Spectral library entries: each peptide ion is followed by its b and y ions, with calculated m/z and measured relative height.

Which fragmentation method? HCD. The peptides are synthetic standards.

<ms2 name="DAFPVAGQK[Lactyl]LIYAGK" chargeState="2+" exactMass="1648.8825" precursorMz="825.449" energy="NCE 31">
<m_z>147.113 187.071 204.134 275.171 334.140 431.193 432.763 438.235 496.792 525.303 530.261 550.293 551.319 560.822 601.298 606.835 610.356 658.320 658.882 664.403 732.417 752.396 786.378 864.519 986.494 992.578 1049.599 1099.578 1120.636 1212.662 1219.704 1316.757 1375.726 1463.826</m_z>
<rel_int>229 548 622 509 325 182 1 820 10 34 66 1 253 76 78 2 36 11 1000 247 130 4 14 207 29 89 550 11 955 10 183 520 5 1</rel_int>
<ann>"y1" "b2" "y2" "y3" "b3" "b4" "y7 2+" "y4" "y8 2+" "y9 2+" "b5" "b10 2+" "y5" "y10 2+" "b6" "b11 2+" "y11 2+" "b7" "y12 2+" "y6" "y13 2+" "b14 2+" "b8" "y7" "b9" "y8" "y9" "b10" "y10" "b11" "y11" "y12" "b12" "y13"</ann>
</ms2>

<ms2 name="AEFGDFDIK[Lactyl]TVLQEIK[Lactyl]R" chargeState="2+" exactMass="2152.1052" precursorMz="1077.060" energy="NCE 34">
<m_z>175.119 201.087 348.155 375.235 488.319 520.204 617.362 667.272 745.420 782.299 858.504 957.573 1058.620 1258.737 1371.821 1486.848 1633.916 1748.943 1805.964</m_z>
<rel_int>337 325 33 157 200 63 215 42 339 58 529 309 864 1000 390 373 144 57 51</rel_int>
<ann>"y1" "b2" "b3" "y2" "y3" "b5" "y4" "b6" "y5" "b7" "y6" "y7" "y8" "y9" "y10" "y11" "y12" "y13" "y14"</ann>
</ms2>

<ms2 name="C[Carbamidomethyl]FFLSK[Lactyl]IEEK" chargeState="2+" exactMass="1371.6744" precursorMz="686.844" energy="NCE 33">
<m_z>147.113 276.155 405.198 518.282 718.398 805.430 918.514 1065.583 1212.651</m_z>
<rel_int>427 223 262 416 247 971 789 1000 60</rel_int>
<ann>"y1" "y2" "y3" "y4" "y5" "y6" "y7" "y8" "y9"</ann>
</ms2>